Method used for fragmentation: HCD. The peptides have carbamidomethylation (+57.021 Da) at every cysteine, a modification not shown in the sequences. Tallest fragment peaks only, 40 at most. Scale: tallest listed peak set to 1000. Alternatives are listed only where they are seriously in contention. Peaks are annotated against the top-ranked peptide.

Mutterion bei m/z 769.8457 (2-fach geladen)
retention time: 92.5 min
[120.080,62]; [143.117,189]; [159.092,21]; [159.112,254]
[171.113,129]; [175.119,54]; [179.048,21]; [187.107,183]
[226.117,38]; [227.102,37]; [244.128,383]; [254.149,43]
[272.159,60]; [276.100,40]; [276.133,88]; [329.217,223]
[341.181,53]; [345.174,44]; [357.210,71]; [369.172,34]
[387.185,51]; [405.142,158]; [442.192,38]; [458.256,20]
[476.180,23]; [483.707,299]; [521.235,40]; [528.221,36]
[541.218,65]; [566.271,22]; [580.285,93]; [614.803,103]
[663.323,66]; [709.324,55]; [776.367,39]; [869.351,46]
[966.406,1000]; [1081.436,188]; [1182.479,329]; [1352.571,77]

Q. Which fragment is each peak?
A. 120.080 imm F, 143.117 int GI-CO, 159.112 a2+, 171.113 int GI, 175.119 y1+, 187.107 b2+, 226.117 b3-H2O+, 244.128 b3+, 254.149 int GIT-H2O, 272.159 int GIT, 329.217 a4+, 357.210 b4+, 387.185 int GITD, 458.256 b5+, 483.707 y8++, 541.218 y9++, 580.285 y5+, 709.324 y6+, 869.351 y7+, 966.406 y8+, 1081.436 y9+, 1182.479 y10+, 1352.571 y12+

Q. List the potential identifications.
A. SVGITDPCESGNFR
Est. probability: 99%